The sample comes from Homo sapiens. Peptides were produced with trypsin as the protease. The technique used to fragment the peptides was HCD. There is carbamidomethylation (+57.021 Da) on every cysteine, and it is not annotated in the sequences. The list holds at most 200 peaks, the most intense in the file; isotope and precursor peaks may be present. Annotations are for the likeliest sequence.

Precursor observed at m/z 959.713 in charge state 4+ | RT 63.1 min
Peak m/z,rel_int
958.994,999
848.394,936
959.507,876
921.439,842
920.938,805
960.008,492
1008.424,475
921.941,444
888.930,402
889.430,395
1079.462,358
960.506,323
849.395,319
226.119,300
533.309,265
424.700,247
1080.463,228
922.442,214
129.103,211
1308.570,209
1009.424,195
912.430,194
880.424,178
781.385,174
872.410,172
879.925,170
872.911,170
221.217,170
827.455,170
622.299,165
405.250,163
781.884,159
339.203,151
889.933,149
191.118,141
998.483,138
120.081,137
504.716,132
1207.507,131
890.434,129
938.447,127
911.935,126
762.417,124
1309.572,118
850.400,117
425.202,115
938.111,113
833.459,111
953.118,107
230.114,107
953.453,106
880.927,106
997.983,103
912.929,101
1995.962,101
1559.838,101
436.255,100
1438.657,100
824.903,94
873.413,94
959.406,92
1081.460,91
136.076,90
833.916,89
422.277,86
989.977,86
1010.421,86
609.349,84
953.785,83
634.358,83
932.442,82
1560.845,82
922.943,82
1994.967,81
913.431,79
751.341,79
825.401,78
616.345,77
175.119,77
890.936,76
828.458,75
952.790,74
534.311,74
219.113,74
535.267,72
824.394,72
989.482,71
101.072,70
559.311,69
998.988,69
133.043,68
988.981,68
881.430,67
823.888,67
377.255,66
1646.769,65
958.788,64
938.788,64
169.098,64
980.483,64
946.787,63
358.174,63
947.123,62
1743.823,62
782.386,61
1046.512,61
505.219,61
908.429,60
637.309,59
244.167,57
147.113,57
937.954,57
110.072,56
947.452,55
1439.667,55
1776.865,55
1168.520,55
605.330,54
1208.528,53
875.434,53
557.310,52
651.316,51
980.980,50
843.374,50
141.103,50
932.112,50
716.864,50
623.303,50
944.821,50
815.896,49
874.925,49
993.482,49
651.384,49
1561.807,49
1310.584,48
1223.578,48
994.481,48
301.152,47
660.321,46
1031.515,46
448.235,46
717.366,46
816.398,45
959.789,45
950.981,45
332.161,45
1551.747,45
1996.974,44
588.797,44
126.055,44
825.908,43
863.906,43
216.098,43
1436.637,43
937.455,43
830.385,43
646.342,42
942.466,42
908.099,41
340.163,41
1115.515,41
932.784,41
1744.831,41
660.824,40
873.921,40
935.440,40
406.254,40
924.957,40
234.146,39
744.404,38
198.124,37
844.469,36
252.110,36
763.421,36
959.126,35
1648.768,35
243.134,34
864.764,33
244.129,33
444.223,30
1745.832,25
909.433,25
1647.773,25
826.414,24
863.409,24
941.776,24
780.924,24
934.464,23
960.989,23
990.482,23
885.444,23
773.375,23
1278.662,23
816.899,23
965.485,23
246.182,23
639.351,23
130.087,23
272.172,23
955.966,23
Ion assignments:
* 175.119 = y1
* 448.235 = y3
* 535.267 = y4
* 622.299 = y5
* 751.341 = y6
* 848.394 = y7
* 424.700 = y7++
* 1008.424 = y8
* 504.716 = y8++
* 1079.462 = y9
* 1308.570 = y11
* 1436.637 = y12
* 1646.769 = y14
* 823.888 = y14++
* 1743.823 = y15
* 872.410 = y15++
* 920.938 = y16++
* 219.113 = b2
* 444.223 = b4
* 557.310 = b5
* 827.455 = b8
* 1994.967 = b20
* 997.983 = b20++
* 1046.512 = b21++
* 830.385 = y7-H2O
* 863.409 = y15-H2O++
* 863.906 = y15-NH3++
* 911.935 = y16-H2O++
* 912.430 = y16-NH3++
* 924.957 = b19-H2O++
* 988.981 = b20-H2O++
* 191.118 = a2
* 198.124 = int. PQ-CO
* 216.098 = int. SQ
* 226.119 = int. PQ
* 230.114 = int. QT
* 243.134 = int. LE
* 301.152 = int. TQA
* 339.203 = int. PQL
* 405.250 = int. PPPL
* 436.255 = int. PPLQ
* 533.309 = int. PPPLQ
* 609.349 = int. PQLGGR
* 634.358 = int. PPPLQT
* 101.072 = Imm-Q
* 120.081 = Imm-F
* 133.043 = Imm-C(cam)
* 406.254 = int. PPPL isotope
* 425.202 = y7++ isotope
* 505.219 = y8++ isotope
* 534.311 = int. PPPLQ isotope
* 623.303 = y5 isotope
* 824.394 = y14++ isotope
* 828.458 = b8 isotope
* 849.395 = y7 isotope
* 850.400 = y7 2nd isotope
* 872.911 = y15++ isotope
* 873.413 = y15++ 2nd isotope
* 873.921 = y15++ 3rd isotope
* 912.929 = y16-NH3++ isotope
* 913.431 = y16-NH3++ 2nd isotope
* 921.439 = y16++ isotope
* 921.941 = y16++ 2nd isotope
* 922.442 = y16++ 3rd isotope
* 989.482 = b20-H2O++ isotope
* 989.977 = b20-H2O++ 2nd isotope
* 990.482 = b20-H2O++ 3rd isotope
* 998.483 = b20++ isotope
* 998.988 = b20++ 2nd isotope
* 1009.424 = y8 isotope
* 1010.421 = y8 2nd isotope
* 1080.463 = y9 isotope
* 1081.460 = y9 2nd isotope
* 1309.572 = y11 isotope
* 1310.584 = y11 2nd isotope
* 1647.773 = y14 isotope
* 1648.768 = y14 2nd isotope
* 1744.831 = y15 isotope
* 1745.832 = y15 2nd isotope
* 1995.962 = b20 isotope
* 1996.974 = b20 2nd isotope
Peptide call: AFPQLGGRPGPEGEGSLESQPPPLQTQACPESSCLR at M+1
Est. probability: 90%
Other possibilities: -
Modified residues: only the fixed ones; Elemental formula: C162H256N48O56S2; Calculated mass: 3833.8101 Da; Explained intensity: 51%; Bonds covered: 17 of 35; From protein: Protein HEXIM1 (HEXIM1, O94992); Location: 51-86; Precursor neutral mass: 3834.823 Da (M+1 peak)
Likely co-fragmented peptide: GGDKPALDLYQLSPSEVK (2+), giving y1 147.113, y2 246.182, b4 358.174, y5 559.311, b7 639.351, y6 646.342, y11 1278.662, y14 1559.838